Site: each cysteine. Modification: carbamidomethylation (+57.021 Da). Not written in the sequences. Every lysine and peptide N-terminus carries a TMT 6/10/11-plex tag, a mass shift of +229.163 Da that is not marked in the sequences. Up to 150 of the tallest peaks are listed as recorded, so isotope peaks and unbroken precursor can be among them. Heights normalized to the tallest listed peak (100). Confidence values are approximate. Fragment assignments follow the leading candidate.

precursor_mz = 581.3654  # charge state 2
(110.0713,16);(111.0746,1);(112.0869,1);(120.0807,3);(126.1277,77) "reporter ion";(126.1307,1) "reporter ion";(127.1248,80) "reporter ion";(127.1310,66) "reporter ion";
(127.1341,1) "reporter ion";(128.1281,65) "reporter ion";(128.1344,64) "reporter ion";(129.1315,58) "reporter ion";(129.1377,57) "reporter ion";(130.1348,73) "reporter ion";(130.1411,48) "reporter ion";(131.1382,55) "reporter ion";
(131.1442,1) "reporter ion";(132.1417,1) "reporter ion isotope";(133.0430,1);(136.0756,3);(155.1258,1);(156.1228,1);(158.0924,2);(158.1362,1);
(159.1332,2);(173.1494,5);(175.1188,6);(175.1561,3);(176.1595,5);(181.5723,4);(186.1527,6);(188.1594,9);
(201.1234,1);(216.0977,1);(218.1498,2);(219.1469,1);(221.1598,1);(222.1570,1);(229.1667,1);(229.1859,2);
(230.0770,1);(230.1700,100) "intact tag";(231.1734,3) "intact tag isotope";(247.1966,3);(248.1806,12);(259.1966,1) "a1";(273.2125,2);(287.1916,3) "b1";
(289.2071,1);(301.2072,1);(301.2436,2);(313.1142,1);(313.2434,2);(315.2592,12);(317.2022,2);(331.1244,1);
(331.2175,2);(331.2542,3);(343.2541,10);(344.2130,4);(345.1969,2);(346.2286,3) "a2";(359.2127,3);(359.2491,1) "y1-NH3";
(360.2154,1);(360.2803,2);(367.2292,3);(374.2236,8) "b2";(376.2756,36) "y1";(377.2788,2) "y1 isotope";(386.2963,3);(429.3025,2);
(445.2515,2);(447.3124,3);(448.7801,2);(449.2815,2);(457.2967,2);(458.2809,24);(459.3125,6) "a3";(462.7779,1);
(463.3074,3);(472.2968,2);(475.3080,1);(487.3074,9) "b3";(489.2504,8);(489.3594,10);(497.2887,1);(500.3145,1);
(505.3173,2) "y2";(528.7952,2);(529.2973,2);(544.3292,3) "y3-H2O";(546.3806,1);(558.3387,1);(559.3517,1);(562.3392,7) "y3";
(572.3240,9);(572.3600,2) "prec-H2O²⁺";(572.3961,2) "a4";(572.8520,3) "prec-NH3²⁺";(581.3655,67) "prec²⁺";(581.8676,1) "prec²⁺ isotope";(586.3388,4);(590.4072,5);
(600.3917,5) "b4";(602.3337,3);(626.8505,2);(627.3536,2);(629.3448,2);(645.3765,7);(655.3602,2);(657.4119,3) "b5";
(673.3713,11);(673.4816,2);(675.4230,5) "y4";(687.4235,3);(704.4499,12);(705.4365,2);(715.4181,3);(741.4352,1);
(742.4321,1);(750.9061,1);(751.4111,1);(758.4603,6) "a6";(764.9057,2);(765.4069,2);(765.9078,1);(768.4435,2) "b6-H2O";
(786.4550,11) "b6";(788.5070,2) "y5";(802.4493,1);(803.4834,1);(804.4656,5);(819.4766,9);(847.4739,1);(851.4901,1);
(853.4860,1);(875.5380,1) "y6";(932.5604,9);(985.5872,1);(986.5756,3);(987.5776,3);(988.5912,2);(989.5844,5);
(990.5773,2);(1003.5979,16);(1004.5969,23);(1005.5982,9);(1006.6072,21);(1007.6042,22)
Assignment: GSLLGEK
Estimated confidence: medium
Runners-up: GSILGEK, very low

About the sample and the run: Organism of origin: Mus musculus. Enzyme used for proteolysis: trypsin. How were the spectra acquired? On Orbitrap Eclipse, using HCD.